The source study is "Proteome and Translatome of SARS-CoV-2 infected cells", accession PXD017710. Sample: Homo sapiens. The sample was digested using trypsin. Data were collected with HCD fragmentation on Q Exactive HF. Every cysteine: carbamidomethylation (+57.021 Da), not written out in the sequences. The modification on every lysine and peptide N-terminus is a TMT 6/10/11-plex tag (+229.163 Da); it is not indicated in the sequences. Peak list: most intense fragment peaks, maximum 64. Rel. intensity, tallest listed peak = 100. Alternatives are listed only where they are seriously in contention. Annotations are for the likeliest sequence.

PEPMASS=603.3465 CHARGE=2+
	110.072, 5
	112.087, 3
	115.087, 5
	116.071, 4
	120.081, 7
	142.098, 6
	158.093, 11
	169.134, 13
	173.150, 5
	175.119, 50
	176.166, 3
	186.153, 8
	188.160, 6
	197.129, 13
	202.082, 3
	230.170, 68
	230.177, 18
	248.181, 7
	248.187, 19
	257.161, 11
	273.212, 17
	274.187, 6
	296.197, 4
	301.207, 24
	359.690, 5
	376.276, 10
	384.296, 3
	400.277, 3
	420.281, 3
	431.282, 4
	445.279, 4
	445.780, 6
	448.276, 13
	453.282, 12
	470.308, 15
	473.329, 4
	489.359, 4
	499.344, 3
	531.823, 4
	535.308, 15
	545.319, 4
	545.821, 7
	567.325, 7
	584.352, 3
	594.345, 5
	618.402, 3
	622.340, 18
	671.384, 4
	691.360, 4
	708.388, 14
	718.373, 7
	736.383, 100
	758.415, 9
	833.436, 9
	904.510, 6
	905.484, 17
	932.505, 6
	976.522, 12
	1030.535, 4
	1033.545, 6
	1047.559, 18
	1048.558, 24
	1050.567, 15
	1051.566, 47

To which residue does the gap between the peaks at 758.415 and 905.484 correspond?
The difference is 147.069, which corresponds to phenylalanine (F), residue mass 147.068.

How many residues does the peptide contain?
Number of residues: 9.

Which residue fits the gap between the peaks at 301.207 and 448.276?
The gap is 147.069, which matches phenylalanine (F), residue mass 147.068.

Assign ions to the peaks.
y(1)	175.119
y(2)	274.187
y(4)	470.308
y(5)	584.352
y(6)	671.384
y(7)	758.415
y(8)	905.484
b(1)	301.207
b(2)	448.276
b(3)	535.308
b(4)	622.340
b(5)	736.383
b(6)	833.436
b(7)	932.505
y(1)-NH3	158.093
y(2)-NH3	257.161
y(4)-NH3	453.282
y(5)-NH3	567.325
b(5)-H2O	718.373
a(1)	273.212
a(2)	420.281
a(5)	708.388
a(7)	904.510
prec-H2O²⁺	594.345
PV-CO internal	169.134
PV internal	197.129
SN internal	202.082
PVV internal	296.197
imm R-NH3	112.087
imm F	120.081
whole tag	230.170

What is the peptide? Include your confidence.
AFSSNPVVR 0.99

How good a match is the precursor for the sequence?
theoretical_mz=603.3456; error=+1.4 ppm.

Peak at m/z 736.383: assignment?
The signal at m/z 736.383 corresponds to b(5), namely the first 5 residues (AFSSN), charge 1+.